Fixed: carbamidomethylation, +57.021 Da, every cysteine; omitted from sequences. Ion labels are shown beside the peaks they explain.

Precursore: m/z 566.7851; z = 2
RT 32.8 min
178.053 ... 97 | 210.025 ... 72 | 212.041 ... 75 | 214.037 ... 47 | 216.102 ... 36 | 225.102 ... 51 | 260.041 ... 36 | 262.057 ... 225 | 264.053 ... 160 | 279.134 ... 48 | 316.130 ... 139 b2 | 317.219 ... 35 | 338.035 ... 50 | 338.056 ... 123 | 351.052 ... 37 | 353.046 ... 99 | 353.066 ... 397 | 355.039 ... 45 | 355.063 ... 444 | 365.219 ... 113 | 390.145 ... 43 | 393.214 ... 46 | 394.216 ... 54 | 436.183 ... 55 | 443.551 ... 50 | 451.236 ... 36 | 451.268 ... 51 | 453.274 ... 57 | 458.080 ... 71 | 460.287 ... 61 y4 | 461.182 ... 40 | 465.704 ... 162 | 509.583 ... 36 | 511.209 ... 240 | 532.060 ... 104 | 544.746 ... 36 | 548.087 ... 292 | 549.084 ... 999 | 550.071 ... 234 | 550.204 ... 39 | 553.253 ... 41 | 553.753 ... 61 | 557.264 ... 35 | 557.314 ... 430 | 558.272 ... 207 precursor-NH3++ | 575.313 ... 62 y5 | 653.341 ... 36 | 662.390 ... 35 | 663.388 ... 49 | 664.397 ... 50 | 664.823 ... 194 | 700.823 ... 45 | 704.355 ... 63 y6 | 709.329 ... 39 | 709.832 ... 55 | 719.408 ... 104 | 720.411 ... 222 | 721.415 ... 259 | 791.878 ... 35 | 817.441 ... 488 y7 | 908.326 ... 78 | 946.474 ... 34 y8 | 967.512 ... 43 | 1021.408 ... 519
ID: WELEDTALR
Posterior probability: 99%
Modifications: none | Calculated monoisotopic mass: 1131.5560 Da | Bonds covered: 5 of 8 | Measured neutral mass: 1131.556 Da | Residues the ladder does not order: T6-R9

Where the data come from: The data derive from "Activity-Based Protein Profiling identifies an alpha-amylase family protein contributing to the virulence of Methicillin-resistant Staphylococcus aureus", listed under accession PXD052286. Sample organism: Staphylococcus aureus. Sample conditions: strain: USA300 JE2; material: cells; medium: tryptic soy agar with 100 mM MgCl2; time: 24 h growth; extract: streptavidin enrichment of probe-labelled proteins. Protease: trypsin. Spectra were recorded on LTQ Orbitrap using CID fragmentation.